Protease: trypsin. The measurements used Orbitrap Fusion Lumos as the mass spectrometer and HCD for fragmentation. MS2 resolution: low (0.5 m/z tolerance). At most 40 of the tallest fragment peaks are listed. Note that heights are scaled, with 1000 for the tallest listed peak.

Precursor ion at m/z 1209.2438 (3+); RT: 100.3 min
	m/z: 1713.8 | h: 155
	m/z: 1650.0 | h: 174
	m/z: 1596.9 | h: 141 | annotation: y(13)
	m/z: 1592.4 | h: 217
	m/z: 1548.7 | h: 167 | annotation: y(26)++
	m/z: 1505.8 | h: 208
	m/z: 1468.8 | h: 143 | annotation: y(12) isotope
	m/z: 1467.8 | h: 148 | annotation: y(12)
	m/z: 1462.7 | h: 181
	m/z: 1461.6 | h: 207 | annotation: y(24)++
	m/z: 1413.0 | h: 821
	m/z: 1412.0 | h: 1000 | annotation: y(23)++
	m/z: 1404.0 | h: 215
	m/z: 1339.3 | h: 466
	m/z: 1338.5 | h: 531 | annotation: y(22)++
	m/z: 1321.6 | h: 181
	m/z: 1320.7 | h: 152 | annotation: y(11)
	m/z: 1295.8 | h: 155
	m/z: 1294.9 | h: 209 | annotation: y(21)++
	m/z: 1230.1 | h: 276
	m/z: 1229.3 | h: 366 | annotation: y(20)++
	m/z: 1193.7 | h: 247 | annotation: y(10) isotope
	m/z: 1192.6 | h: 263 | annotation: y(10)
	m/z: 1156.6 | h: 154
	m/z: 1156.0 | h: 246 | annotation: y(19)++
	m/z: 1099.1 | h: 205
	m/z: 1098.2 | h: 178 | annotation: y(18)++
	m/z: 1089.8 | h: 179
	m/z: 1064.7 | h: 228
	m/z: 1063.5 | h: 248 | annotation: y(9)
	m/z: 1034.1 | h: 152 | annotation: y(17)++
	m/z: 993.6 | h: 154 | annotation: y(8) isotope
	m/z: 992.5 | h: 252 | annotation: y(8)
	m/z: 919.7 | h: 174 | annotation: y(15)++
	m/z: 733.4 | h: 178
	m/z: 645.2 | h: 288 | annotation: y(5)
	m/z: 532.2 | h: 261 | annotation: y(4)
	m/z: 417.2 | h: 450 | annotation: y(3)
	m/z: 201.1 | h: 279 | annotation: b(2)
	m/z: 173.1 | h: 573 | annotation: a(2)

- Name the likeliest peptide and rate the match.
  {"TVEGGSSSVFSMFDQTQIQEFKEAFTVIDQNR": "confident"}

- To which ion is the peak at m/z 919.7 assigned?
  What appears at m/z 919.7 is y(15)++, namely the last 15 residues (IQEFKEAFTVIDQNR), charge 2+.